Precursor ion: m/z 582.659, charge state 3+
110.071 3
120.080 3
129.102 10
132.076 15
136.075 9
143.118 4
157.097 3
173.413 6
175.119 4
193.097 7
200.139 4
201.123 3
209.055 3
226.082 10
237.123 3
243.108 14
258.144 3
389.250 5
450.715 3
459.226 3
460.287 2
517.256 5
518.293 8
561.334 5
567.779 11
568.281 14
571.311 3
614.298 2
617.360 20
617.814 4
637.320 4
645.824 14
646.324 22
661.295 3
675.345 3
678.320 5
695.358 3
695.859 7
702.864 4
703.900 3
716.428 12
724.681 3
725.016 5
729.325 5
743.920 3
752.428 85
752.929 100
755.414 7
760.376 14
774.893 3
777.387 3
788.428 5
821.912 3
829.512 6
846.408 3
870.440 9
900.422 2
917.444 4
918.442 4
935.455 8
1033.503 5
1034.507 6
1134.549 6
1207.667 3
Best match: NQPGK(+14.02)YSQLVVETIR
Probability correct: 85%
Other candidates: nothing close
Molecular formula: C77H128N22O24 | Matched intensity: 54% | Bonds covered: 9 of 14 | Protein match: Histone H1.10 (H1-10, Q92522) | Protein positions: 43-57 | Stretches of unproven order: N1-Q2, G4-K5, Y6-Q8, T13-I14
Explained peaks:
  136.075 Imm-Y
  175.119 y1
  226.082 b2-NH3
  243.108 b2
  389.250 y3
  450.715 b8-NH3++
  459.226 b8++
  518.293 y4
  617.360 y5
  675.345 internal PGK(+14.02)YSQ
  703.900 y12++
  716.428 y6
  743.920 y13-NH3++
  752.428 y13++
  752.929 y13++ isotope
  829.512 y7
  900.422 b8-NH3
  917.444 b8
  918.442 b8 isotope
  1207.667 y10

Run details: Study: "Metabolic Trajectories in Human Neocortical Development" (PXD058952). The sample originates from Homo sapiens. Digest: trypsin. Mass spectrometer Orbitrap Fusion, fragmentation HCD.